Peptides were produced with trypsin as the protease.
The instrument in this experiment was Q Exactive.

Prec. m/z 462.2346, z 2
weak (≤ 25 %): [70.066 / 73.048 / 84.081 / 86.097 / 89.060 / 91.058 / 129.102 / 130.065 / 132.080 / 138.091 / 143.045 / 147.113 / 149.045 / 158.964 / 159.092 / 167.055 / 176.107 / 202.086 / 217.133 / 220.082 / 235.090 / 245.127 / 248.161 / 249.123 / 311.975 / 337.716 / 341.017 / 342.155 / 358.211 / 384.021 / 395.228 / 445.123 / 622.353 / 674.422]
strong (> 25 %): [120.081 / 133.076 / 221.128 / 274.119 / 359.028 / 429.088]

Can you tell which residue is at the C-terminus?
Lysine (K).

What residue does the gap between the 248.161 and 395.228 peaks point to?
Difference 147.067, in line with phenylalanine (F) (residue mass 147.068).

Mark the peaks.
imm(K-NH3) 84.08, imm(L/I) 86.10, imm(F) 120.08, y1-H2O 129.10, y1 147.11, imm(W) 159.09, y2 248.16, a2 274.12, y3 395.23, y5 622.35

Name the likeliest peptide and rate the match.
DWNIFTK (0.95)